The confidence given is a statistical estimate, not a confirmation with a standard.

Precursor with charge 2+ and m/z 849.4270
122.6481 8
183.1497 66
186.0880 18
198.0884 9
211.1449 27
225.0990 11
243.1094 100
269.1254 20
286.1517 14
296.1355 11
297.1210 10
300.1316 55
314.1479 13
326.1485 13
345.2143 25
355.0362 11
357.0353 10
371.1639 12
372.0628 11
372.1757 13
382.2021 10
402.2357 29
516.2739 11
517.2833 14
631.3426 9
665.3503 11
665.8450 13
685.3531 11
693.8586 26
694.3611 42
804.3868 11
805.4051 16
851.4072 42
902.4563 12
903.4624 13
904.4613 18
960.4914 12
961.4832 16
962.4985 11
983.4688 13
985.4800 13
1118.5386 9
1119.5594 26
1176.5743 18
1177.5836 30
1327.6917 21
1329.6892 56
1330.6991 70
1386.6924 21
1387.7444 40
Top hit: (+57.02)-ANGAPISQGVDTANPTK
Certainty: 30%
Could also be: none of these (prob. 70%)
Neutral mass: 1696.839 Da
Labelled peaks:
| m/z | ion |
|---|---|
| 225.10 | b2-H2O |
| 243.11 | b2 |
| 300.13 | b3 |
| 345.21 | y3 |
| 371.16 | b4 |
| 631.34 | y6 |
| 902.46 | y9 |
| 903.46 | y9 M+1 |
| 1327.69 | y13 |

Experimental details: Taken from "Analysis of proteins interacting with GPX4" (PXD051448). The biological source of the sample is Homo sapiens. The proteins had been digested by trypsin. Recorded with HCD fragmentation (instrument: LTQ Orbitrap).